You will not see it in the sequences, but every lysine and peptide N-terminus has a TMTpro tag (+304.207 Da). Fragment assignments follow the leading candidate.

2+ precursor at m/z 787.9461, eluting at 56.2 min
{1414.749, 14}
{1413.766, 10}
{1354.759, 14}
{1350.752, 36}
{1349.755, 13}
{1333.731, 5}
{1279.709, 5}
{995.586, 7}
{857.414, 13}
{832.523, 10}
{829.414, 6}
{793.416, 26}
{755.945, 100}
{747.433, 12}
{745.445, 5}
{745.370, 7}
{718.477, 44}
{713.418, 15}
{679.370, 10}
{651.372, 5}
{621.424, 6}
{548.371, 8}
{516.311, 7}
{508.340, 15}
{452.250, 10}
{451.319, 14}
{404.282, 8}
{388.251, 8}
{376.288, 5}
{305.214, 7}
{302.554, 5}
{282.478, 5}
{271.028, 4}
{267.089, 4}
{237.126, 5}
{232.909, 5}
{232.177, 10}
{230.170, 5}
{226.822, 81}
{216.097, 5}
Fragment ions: 305.214: tag ion, 451.319: y1+, 452.250: b1+, 508.340: y2+, 516.311: b2-CH4SO+, 621.424: y3+, 679.370: b3-CH4SO+, 718.477: y4+, 755.945: prec-CH4SO++, 793.416: b4-CH4SO+, 829.414: a4+, 832.523: y5+, 857.414: b4+, 995.586: y6+
Leading candidate: M[+15.9949]QYNPLGK (0.99)
Calculated mass: 1573.8783 Da
Cleavages seen: 7 of 7
Measured neutral mass: 1573.878 Da
Residues the ladder does not order: none

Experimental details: The proteins underwent trypsin digestion. Acquisition instrument: Orbitrap Fusion Lumos.